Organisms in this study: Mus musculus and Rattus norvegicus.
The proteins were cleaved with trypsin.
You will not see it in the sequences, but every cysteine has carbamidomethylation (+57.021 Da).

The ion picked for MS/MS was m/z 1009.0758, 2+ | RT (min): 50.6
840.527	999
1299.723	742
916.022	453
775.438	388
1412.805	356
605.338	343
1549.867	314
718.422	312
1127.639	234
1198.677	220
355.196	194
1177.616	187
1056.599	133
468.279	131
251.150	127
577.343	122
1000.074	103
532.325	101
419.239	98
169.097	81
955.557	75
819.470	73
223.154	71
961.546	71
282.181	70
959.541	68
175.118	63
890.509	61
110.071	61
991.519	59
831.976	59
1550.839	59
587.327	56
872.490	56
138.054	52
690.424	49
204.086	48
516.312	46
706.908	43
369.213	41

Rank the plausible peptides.
VSPAIHITAATDPKVEIVR (0.99)

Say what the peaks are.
{"175.12": "y1", "516.31": "y4", "840.53": "y7", "955.56": "y8", "1056.60": "y9", "1127.64": "y10", "1198.68": "y11", "1299.72": "y12", "1412.81": "y13", "706.91": "y13^2", "1549.87": "y14", "775.44": "y14^2", "831.98": "y15^2", "916.02": "y17^2", "959.54": "y18^2", "355.20": "b4", "468.28": "b5", "605.34": "b6", "718.42": "b7", "819.47": "b8", "890.51": "b9", "961.55": "b10", "1177.62": "b12", "872.49": "b17^2", "169.10": "b2-18", "587.33": "b6-18", "577.34": "a6", "690.42": "a7", "1000.07": "p-18^2", "223.15": "int IH-28", "251.15": "int IH", "282.18": "int PAI", "369.21": "int SPAI", "419.24": "int PAIH", "532.33": "int PAIHI", "110.07": "immonium H"}

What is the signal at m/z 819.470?
m/z 819.470 is assigned as b8, that is, the first 8 residues (VSPAIHIT), charge 1+.